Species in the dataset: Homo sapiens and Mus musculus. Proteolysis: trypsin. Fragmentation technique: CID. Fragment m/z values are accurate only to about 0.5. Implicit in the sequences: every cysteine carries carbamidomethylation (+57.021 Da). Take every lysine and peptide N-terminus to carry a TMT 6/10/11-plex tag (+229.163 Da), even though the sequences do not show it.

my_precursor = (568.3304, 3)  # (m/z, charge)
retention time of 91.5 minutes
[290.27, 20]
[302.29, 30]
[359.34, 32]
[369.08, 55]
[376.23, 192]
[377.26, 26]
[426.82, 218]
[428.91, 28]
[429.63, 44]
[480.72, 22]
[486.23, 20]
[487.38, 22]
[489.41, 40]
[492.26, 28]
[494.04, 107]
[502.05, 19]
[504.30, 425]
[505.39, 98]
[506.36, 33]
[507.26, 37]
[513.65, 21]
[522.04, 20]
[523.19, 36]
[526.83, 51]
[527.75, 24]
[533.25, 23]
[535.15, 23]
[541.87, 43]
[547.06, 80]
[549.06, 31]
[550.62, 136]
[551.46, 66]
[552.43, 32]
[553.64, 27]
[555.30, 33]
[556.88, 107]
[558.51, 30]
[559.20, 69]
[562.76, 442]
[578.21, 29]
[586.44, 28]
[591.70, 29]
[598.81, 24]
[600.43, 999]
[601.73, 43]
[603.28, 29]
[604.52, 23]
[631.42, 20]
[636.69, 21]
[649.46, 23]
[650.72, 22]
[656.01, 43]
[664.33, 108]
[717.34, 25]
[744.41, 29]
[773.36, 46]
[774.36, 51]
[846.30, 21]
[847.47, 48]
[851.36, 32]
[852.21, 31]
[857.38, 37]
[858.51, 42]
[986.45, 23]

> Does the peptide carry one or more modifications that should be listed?
No, none to report.

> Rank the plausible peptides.
EGSQLLENVQK 99%

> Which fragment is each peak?
376.23 -> y_1, 504.30 -> y_2, 717.34 -> y_4, 631.42 -> b_4, 744.41 -> b_5, 857.38 -> b_6, 986.45 -> b_7, 494.04 -> b_7²⁺, 550.62 -> b_8²⁺, 600.43 -> b_9²⁺, 562.76 -> p-H2O³⁺, 377.26 -> y_1 iso1, 505.39 -> y_2 iso1